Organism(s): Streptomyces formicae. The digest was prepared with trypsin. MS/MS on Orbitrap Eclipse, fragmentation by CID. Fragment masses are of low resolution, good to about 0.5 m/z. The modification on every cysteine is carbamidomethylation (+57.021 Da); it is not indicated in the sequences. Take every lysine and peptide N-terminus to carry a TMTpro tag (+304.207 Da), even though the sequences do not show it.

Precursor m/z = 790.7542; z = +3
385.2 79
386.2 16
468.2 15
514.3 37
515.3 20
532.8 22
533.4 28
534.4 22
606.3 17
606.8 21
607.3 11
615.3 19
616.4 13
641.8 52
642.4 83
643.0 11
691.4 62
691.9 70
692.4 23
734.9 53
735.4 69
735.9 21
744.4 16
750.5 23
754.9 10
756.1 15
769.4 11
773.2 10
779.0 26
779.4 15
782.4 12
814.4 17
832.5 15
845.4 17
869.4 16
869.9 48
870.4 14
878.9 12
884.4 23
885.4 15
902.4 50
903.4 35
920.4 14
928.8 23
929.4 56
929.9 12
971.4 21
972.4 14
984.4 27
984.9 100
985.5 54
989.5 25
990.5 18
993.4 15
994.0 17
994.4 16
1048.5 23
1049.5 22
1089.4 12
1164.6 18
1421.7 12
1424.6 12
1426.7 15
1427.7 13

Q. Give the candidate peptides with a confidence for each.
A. YPVTAVEFAVSGTETEPLR, probability 99%

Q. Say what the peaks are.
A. y3 = 385.2 | y3+i = 386.2 | b1 = 468.2 | y4 = 514.3 | y5 = 615.3 | b9^2 = 641.8 | b10^2 = 691.4 | b11^2 = 735.4 | y6 = 744.4 | b13^2 = 814.4 | y7 = 845.4 | b14^2 = 878.9 | y8-H2O = 884.4 | y8-H2O+i = 885.4 | y8 = 902.4 | b15^2 = 929.4 | y9 = 989.5 | y9+i = 990.5 | b16^2 = 994.0

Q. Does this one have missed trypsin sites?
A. The peptide contains none.

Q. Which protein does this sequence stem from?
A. Phosphoserine phosphatase (KY5_1712, A0A291Q4M7), residues 140 to 158.

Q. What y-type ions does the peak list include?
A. y3, y4, y5, y6, y7, y8 and y9.